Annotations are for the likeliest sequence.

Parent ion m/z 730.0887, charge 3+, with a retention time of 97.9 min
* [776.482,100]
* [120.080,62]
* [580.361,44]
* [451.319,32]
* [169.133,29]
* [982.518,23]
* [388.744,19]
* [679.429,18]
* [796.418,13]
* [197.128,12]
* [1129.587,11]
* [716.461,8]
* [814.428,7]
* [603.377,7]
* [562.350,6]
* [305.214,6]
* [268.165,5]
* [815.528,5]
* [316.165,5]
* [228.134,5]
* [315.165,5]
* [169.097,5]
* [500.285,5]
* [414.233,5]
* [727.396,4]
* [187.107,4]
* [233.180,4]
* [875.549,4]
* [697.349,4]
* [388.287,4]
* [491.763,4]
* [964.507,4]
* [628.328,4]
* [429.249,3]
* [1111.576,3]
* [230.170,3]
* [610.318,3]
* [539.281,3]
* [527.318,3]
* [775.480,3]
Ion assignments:
451.319  y1
580.361  y2
679.429  y3
776.482  y4
388.744  y4^2+
875.549  y5
187.107  b2
414.233  b4
527.318  b5
727.396  b7
814.428  b8
982.518  b10
1129.587  b11
562.350  y2-H2O
169.097  b2-H2O
268.165  b3-H2O
796.418  b8-H2O
964.507  b10-H2O
1111.576  b11-H2O
169.133  internal VP-CO
197.128  internal VP
228.134  internal VQ
315.165  internal SVQ
316.165  internal PAF
429.249  internal PAFL
500.285  internal PAFLA
120.080  imm F
305.214  cleaved tag
Possible identities:
  VSVQLEASPAFLAVPVEK[+304.2071], 0.99
Theoretical neutral mass: 2187.2476 Da; Error: -1.5 ppm; Bond coverage: 12 of 17; Protein: Alpha-2-macroglobulin (A2M, P01023); Organism: Homo sapiens; Measured neutral mass: 2187.244 Da; Order taken from the database: V1-S2, V3-Q4, E6-A7, P9-A10, L12-A13

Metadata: The material is from Homo sapiens. Digestion of the proteins employed trypsin. MS/MS on Orbitrap Exploris 480, fragmentation by HCD.